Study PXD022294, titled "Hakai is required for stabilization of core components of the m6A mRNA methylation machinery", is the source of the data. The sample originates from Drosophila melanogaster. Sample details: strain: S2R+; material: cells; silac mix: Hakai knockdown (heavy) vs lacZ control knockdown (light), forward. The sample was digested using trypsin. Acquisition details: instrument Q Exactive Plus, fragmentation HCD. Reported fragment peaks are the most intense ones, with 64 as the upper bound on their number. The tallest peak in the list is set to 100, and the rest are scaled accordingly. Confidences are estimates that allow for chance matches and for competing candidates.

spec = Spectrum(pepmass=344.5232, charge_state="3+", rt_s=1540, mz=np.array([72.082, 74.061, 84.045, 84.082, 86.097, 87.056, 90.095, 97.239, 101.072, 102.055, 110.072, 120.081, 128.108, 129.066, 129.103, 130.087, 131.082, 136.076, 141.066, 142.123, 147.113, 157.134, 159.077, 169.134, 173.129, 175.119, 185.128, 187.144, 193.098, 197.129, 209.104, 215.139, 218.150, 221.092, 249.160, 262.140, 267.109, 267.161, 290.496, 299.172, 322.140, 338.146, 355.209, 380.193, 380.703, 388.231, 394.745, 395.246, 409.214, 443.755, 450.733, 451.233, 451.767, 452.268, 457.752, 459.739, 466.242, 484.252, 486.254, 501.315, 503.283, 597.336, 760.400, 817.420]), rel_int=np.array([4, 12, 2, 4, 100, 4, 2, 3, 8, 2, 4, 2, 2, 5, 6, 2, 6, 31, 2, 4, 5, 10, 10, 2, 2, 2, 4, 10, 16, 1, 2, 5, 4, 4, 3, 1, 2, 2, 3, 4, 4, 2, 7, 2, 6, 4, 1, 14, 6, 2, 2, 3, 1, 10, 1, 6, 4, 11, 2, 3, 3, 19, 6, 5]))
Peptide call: ITGYIEHAK (confidence 99%)
PTMs: none | Molecular formula: C47H74N12O14 | Precursor error: +2.9 ppm | Intensity explained: 75% | Bond coverage: 8 of 8 | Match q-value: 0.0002 | Species: Drosophila melanogaster | Measured neutral mass: 1030.548 Da
Ion assignments: 74.061 [y1(2+)], 84.045 [immonium E-H2O], 84.082 [immonium K-NH3], 86.097 [immonium L/I], 102.055 [immonium E], 110.072 [immonium H], 129.103 [y1-H2O], 130.087 [y1-NH3], 131.082 [internal-TG-CO], 136.076 [immonium Y], 141.066 [internal-TG-H2O], 147.113 [y1], 159.077 [internal-TG], 187.144 [a2], 193.098 [internal-GY-CO], 197.129 [b2-H2O], 209.104 [internal-HA], 215.139 [b2], 218.150 [y2], 221.092 [internal-GY], 267.109 [internal-EH], 299.172 [y5(2+)], 322.140 [internal-TGY], 338.146 [internal-EHA], 355.209 [y3], 380.193 [internal-IEH], 380.703 [y6(2+)], 409.214 [y7(2+)], 450.733 [y8-H2O(2+)], 451.233 [internal-IEHA], 459.739 [y8(2+)], 466.242 [y4-H2O], 484.252 [y4], 597.336 [y5], 760.400 [y6], 817.420 [y7]